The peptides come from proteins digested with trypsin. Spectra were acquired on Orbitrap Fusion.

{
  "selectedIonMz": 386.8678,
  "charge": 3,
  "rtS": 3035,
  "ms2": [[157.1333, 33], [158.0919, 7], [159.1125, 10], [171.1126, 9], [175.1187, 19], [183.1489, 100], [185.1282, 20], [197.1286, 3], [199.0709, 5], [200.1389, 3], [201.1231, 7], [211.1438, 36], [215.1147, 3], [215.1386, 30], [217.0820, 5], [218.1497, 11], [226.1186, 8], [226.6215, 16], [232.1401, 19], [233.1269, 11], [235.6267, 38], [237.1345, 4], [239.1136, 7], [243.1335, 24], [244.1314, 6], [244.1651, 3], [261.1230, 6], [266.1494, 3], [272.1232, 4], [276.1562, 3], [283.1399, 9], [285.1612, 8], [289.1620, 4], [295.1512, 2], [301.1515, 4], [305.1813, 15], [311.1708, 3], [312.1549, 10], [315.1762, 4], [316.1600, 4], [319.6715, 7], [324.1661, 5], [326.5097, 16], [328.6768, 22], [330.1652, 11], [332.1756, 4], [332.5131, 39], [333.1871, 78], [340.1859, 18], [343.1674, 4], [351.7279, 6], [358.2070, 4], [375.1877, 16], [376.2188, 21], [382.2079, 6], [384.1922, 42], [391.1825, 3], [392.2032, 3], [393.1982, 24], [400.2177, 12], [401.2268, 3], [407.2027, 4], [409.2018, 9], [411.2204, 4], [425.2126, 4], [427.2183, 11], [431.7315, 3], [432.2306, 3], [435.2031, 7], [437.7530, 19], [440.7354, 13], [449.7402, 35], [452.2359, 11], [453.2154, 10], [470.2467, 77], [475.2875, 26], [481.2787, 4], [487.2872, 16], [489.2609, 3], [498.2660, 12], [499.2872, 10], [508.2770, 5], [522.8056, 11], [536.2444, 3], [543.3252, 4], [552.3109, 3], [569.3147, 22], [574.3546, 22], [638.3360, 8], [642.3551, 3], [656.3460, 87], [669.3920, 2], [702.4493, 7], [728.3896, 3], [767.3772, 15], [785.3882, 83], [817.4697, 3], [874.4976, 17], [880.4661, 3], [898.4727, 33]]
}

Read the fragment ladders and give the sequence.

In neutral form, the 3+ precursor at m/z 386.8678 has a mass of 1157.582 Da.

y ions read from the C-terminal end; the starting point is water plus a proton (19.018):
y1 175.1187: +156.1009 = R
y2 232.1401: +57.0214 = G
y3 333.1871: +101.0470 = T
y4 470.2467: +137.0596 = H
y5 569.3147: +99.0680 = V
y6 656.3460: +87.0313 = S
y7 785.3882: +129.0422 = E
y8 898.4727: +113.0845 = L/I
The gap from the last y ion to the whole peptide (MH+) is 260.12, which corresponds to perhaps L/I + M(+15.99), or P + Y (order unknown)

Result: [gap 260.12]LESVHTGR, incomplete where a mass is shown. L = Leu or Ile.

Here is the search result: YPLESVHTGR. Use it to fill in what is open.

The gap of 260.12 is YP, calculated 260.116.
Its calculated mass is 1157.583 Da, and the precursor gives 1157.582.

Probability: 0.99
Fragment ions:
ion	m/z
y_1-NH3	158.0919
y_1	175.1187
internal-PL-CO	183.1489
internal-ES-H2O	199.0709
internal-PL	211.1438
y_2-NH3	215.1147
internal-LE-CO	215.1386
internal-ES	217.0820
y_4-H2O^2	226.6215
y_2	232.1401
a_2	233.1269
y_4^2	235.6267
internal-VH	237.1345
internal-HT	239.1136
internal-LE	243.1335
b_2	261.1230
y_5-H2O^2	276.1562
y_5^2	285.1612
internal-LES-H2O	312.1549
y_3-H2O	315.1762
y_3-NH3	316.1600
y_6-H2O^2	319.6715
internal-SVH	324.1661
y_6^2	328.6768
internal-LES	330.1652
y_9^3	332.5131
y_3	333.1871
internal-PLE	340.1859
y_7-H2O^2	384.1922
y_7^2	393.1982
internal-SVHT	425.2126
internal-PLES	427.2183
y_8-H2O^2	440.7354
y_8^2	449.7402
y_4-H2O	452.2359
y_4-NH3	453.2154
y_4	470.2467
y_9-H2O^2	489.2609
y_9^2	498.2660
y_5	569.3147
y_6-H2O	638.3360
y_6	656.3460
y_7-H2O	767.3772
y_7	785.3882
y_8-H2O	880.4661
y_8	898.4727
Probably mixed in: LAVGDKVVASAK, charge 3, m/z 386.57; its peaks: b_2 185.1282, y_2 218.1497, y_3 305.1813, y_4 376.2188, y_5 475.2875, y_6 574.3546, y_7 702.4493, y_9 874.4976